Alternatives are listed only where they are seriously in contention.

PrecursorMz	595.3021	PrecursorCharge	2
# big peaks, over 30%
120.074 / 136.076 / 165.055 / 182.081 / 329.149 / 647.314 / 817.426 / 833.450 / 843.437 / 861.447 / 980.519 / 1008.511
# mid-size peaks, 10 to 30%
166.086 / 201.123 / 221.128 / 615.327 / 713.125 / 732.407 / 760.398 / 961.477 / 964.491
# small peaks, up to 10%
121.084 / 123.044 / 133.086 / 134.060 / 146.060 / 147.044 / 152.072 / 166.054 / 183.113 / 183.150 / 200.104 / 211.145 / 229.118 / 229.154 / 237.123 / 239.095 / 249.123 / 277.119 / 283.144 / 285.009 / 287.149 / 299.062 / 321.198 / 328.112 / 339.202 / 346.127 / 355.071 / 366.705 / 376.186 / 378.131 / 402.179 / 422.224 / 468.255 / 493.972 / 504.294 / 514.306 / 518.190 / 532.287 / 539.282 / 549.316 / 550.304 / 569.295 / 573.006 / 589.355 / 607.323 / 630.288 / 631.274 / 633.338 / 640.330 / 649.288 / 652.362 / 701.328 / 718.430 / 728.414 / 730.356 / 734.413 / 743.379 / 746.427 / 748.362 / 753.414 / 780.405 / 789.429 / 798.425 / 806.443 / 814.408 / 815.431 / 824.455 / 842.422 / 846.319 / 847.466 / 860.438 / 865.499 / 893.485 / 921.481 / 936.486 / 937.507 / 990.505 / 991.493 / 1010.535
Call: DLFRDITFY
ID confidence: very high, 99%
Other candidates: none
Chemical formula: C57H80N12O16
Mass error: +6.8 ppm
Bonds covered: 7 of 8
From protein: Multidrug resistance-associated protein 1 (ABCC1, P33527)
Location: 168-176
Observed mass: 1188.590 Da
Stretches of unproven order: D1-L2
Interpreted peaks:
136.076,Imm-Y
182.081,y1+
201.123,a2+
221.128,TF-CO internal
229.118,b2+
249.123,TF internal
329.149,y2+
376.186,b3+
422.224,b7-H2O++
504.294,a4+
532.287,b4+
630.288,b5-NH3+
647.314,b5+
732.407,a6+
743.379,b6-NH3+
760.398,b6+
814.408,y6+
833.450,a7+
843.437,b7-H2O+
861.447,b7+
961.477,y7+
980.519,a8+
990.505,b8-H2O+
991.493,b8-NH3+
1008.511,b8+

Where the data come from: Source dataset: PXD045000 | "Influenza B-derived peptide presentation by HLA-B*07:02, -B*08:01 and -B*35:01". Species sampled: Homo sapiens. Sample details: strain: C1R.B*35:01; material: B-lymphoblastoid cells; genotype: transfected with HLA-B*35:01; treatment: uninfected; extract: HLA class I peptides immunopurified with W6/32 antibody; fraction: pool 1. Proteolytic digestion was not part of the sample preparation. Mass spectrometer used: Q Exactive.